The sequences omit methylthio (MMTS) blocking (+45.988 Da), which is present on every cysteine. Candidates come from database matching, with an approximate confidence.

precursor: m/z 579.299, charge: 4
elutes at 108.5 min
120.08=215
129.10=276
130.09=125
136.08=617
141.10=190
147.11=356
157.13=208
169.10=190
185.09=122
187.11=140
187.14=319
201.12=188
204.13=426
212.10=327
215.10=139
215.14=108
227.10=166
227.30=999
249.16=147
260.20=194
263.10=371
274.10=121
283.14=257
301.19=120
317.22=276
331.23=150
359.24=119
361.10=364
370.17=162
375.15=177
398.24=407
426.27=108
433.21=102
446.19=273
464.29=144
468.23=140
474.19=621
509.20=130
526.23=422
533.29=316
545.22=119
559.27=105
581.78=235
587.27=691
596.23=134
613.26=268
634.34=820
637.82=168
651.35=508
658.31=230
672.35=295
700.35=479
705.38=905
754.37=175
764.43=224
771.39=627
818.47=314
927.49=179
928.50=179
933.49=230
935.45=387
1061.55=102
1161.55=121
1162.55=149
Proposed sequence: PNCIILAISPANQDLATSDAIK
Match confidence: toss-up, 50%
Close rivals: PNCIILAISPANQDIATSDAIK (toss-up, 50%)
The sequence fits with Ile and with Leu.
Precursor neutral mass: 2313.167 Da
Matched peaks for the first candidate:
120.08=215 ?
129.10=276 y1-H2O
130.09=125 y1-NH3
136.08=617 ?
141.10=190 ?
147.11=356 y1
157.13=208 ?
169.10=190 ?
185.09=122 ?
187.11=140 ?
187.14=319 ?
201.12=188 ?
204.13=426 ?
212.10=327 b2
215.10=139 ?
215.14=108 ?
227.10=166 ?
227.30=999 ?
249.16=147 ?
260.20=194 y2
263.10=371 ?
274.10=121 SDA internal
283.14=257 PAN internal
301.19=120 ?
317.22=276 ?
331.23=150 y3
359.24=119 ?
361.10=364 b3
370.17=162 SPAN internal
375.15=177 ATSD internal
398.24=407 ?
426.27=108 ?
433.21=102 ?
446.19=273 a4
464.29=144 ?
468.23=140 ?
474.19=621 b4
509.20=130 ?
526.23=422 PANQD internal
533.29=316 y5
545.22=119 ?
559.27=105 a5
581.78=235 ?
587.27=691 b5
596.23=134 ?
613.26=268 ?
634.34=820 y6
637.82=168 ?
651.35=508 ?
658.31=230 ?
672.35=295 y13++
700.35=479 b6
705.38=905 y7
754.37=175 b7-NH3
764.43=224 ?
771.39=627 b7
818.47=314 y8
927.49=179 ?
928.50=179 ?
933.49=230 y9
935.45=387 ?
1061.55=102 y10
1161.55=121 ?
1162.55=149 ?

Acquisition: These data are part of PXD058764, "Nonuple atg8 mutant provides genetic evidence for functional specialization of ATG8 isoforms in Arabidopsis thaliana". The sample originates from Arabidopsis thaliana. Experimental condition: strain: Col-0; material: seedlings, 7-day-old; extract: streptavidin pull-down of biotinylated proteins, on-bead trypsin digest. Proteolytic enzyme: trypsin. Data were collected with HCD fragmentation on Orbitrap Exploris 480.